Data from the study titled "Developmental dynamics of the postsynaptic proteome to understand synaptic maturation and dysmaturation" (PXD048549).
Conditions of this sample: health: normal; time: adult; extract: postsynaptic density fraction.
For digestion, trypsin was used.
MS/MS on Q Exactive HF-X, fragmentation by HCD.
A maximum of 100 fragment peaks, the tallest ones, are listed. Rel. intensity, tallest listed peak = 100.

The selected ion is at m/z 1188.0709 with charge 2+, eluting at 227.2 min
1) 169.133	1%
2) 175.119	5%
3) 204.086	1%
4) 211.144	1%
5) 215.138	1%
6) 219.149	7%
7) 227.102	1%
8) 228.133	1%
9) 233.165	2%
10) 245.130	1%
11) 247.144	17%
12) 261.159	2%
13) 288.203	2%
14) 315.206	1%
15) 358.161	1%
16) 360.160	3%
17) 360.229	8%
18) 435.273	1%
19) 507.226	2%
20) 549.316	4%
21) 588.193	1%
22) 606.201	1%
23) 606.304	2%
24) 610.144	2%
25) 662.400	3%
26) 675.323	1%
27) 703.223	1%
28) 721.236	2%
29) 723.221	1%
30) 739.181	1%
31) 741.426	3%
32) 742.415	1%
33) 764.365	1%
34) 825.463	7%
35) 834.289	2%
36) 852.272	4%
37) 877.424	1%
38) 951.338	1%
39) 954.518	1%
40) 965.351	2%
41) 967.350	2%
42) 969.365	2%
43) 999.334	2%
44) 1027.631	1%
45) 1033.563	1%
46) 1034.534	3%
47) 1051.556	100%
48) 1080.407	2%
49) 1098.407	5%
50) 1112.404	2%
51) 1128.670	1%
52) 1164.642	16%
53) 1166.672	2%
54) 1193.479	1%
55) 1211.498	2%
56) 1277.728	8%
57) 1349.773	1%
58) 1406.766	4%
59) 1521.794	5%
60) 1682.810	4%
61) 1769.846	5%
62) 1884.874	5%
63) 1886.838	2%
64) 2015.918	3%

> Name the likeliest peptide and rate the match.
VFIMDSC[Carboxymethyl]DELIPEYLNFIR
Probability correct: 99%

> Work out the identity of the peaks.
| m/z | ion |
|---|---|
| 175.119 | y1 |
| 211.144 | internal-IP |
| 219.149 | a2 |
| 227.102 | internal-PE |
| 228.133 | internal-LN |
| 233.165 | internal-FI-CO |
| 245.130 | internal-IM |
| 247.144 | b2 |
| 261.159 | internal-FI |
| 288.203 | y2 |
| 358.161 | internal-DEL |
| 360.160 | internal-IMD |
| 360.229 | b3 |
| 435.273 | y3 |
| 507.226 | internal-FIMD |
| 549.316 | y4 |
| 662.400 | y5 |
| 675.323 | b6-H2O |
| 764.365 | internal-PEYLNF |
| 825.463 | y6 |
| 969.365 | b8 |
| 1034.534 | y8-NH3 |
| 1051.556 | y8 |
| 1080.407 | b9-H2O |
| 1098.407 | b9 |
| 1164.642 | y9 |
| 1193.479 | b10-H2O |
| 1211.498 | b10 |
| 1277.728 | y10 |
| 1406.766 | y11 |
| 1521.794 | y12 |
| 1682.810 | y13 |
| 1769.846 | y14 |
| 1884.874 | y15 |
| 2015.918 | y16 |

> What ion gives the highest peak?
The ion y8 accounts for m/z 1051.556: the last 8 residues (PEYLNFIR), charge 1+.